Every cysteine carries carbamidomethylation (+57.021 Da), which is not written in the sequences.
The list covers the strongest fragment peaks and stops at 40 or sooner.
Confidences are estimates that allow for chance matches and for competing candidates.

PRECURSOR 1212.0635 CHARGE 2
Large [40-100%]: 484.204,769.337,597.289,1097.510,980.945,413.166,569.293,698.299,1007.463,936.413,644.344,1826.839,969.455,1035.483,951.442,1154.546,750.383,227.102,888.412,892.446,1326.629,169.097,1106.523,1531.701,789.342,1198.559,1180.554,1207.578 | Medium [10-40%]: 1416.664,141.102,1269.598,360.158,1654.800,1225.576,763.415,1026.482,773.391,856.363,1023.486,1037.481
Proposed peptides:
1. APEGELGDSLQTAFDEGKDLMVT, probability 0.99
Molecular formula: C103H163N25O40S
Precursor mass error: -3.5 ppm
Matched intensity: 75%
Bonds covered: 13 of 22
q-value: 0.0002
Source protein: Eukaryotic translation initiation factor 5A-1 (HYP2, P23301)
Residues: 115-137
Peptide ends: one end was not made by the enzyme
Order not shown by the fragments: A1-P2, E3-E5, G7-D8, E16-D19, M21-T23
Marked peaks: {"b5+": 484.20, "b8+": 769.34, "b6+": 597.29, "b11+": 1097.51, "b19++": 980.95, "internal-PEGE": 413.17, "a6+": 569.29, "y9+": 1007.46, "y17+": 1826.84, "b10+": 969.46, "b10-H2O+": 951.44, "y10+": 1154.55, "internal-PE": 227.10, "y8+": 892.45, "y12+": 1326.63, "b2+": 169.10, "b15+": 1531.70, "b12+": 1198.56, "b12-H2O+": 1180.55, "y11-H2O+": 1207.58, "b14+": 1416.66, "a2+": 141.10, "b13+": 1269.60, "internal-DLM": 360.16, "y15+": 1654.80, "y11+": 1225.58, "y19-NH3++": 1026.48, "b9+": 856.36, "b20++": 1037.48}

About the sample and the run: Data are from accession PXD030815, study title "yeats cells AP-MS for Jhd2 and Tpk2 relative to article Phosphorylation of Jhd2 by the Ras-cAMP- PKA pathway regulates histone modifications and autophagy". Organism of origin: Saccharomyces cerevisiae. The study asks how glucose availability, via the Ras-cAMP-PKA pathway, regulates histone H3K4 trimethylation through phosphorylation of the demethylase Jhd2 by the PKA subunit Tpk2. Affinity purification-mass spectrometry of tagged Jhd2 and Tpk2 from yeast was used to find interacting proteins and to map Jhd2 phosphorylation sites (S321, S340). Sample details: material: affinity-purified protein complexes from cell lysate; medium: YPD rich medium; time: grown to OD600 1.0; extract: anti-FLAG or IgG bead affinity purification, on-bead trypsin digest. The digesting enzyme was trypsin. The instrument in this experiment was Q Exactive HF; ions were fragmented by HCD.